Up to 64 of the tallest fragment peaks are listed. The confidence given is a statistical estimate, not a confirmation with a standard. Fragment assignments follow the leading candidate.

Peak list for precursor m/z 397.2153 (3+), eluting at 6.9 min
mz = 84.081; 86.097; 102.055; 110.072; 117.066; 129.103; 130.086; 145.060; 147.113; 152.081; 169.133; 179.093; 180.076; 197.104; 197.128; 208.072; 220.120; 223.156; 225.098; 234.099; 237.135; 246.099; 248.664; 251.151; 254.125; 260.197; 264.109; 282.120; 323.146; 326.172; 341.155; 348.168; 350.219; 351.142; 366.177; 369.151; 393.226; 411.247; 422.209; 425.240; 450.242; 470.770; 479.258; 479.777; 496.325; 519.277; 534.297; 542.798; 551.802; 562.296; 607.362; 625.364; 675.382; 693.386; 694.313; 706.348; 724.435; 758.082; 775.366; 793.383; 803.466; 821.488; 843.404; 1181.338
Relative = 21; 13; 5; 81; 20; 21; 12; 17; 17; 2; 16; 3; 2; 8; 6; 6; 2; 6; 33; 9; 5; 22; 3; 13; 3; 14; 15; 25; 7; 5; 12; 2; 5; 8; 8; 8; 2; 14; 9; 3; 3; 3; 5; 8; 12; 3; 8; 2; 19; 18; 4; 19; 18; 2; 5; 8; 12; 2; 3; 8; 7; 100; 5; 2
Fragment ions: y7 = 821.488, immonium H = 110.072, int SH = 225.098, int GSH = 282.120, y1-18 = 129.103, immonium K-17 = 84.081, a2 = 117.066, y5 = 625.364, y10^2 = 551.802, int PVEVHL = 675.382, int PVEVH = 562.296, y1 = 147.113, b2 = 145.060, int PV-28 = 169.133, int GSH-18 = 264.109, y2 = 260.197, y7^2 = 411.247, immonium L/I = 86.097, int HL = 251.151, a4 = 341.155, y6 = 724.435, y4 = 496.325, y1-17 = 130.086, int EVH = 366.177, y8^2 = 479.777, b8 = 793.383, b4 = 369.151, b4-18 = 351.142, int SH-28 = 197.104, int PV = 197.128, int HL-28 = 223.156, int VH = 237.135, int VHL = 350.219, b7 = 694.313, int EVHL = 479.258, int PVE = 326.172, immonium E = 102.055, y5-18 = 607.362, int PVEV = 425.240, y8-18^2 = 470.770, b8-18 = 775.366, y4^2 = 248.664, int EVH-18 = 348.168, y10-18^2 = 542.798
Best candidate: SGSHPVEVHLK [0.99]
Elemental formula: C52H84N16O16; Precursor mass error: -0.9 ppm; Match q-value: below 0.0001; Order not shown by the fragments: none

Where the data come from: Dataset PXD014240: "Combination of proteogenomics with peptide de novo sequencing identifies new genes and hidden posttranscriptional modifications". The sample was sourced from Sordaria macrospora. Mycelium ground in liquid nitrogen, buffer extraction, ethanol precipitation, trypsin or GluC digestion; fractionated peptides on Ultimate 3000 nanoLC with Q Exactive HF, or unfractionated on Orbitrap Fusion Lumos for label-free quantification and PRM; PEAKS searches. Conditions of this sample: strain: R19027 (wild type); genotype: wild type; genome: PRJNA391581; material: mycelium; time: 7 days; medium: BMM liquid medium; method: trypsin digestion, pH 8. Digestion enzyme: trypsin.